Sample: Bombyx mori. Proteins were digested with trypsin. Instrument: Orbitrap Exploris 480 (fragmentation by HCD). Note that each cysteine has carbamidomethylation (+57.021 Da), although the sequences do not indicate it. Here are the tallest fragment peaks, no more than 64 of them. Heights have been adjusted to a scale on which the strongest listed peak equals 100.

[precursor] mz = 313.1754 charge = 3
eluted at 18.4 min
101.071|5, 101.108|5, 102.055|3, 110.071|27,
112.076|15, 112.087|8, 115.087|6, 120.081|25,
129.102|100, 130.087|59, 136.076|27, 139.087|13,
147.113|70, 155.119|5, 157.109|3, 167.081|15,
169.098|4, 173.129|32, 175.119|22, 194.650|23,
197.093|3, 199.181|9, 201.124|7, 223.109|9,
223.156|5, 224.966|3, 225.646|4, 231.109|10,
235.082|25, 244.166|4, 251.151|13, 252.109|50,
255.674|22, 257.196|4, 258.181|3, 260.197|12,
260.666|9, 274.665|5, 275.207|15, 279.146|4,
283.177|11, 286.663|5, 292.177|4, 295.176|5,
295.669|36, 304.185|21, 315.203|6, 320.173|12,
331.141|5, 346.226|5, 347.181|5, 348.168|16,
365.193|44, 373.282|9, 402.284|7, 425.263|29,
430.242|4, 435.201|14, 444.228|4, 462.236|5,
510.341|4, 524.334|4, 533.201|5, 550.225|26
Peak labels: 147.113 (y1), 275.207 (y2), 194.650 (y3^2+), 320.173 (b2), 435.201 (b3), 550.225 (b4), 129.102 (y1-H2O), 130.087 (y1-NH3), 257.196 (y2-H2O), 258.181 (y2-NH3), 533.201 (b4-NH3), 292.177 (a2), 101.108 (Imm-K), 112.087 (Imm-R-NH3), 136.076 (Imm-Y)
Best candidate: RYDDIKK
Estimated probability: 98%
Next best: none
Monoisotopic mass: 936.5029 Da; Matched intensity: 39%; Precursor neutral mass: 936.504 Da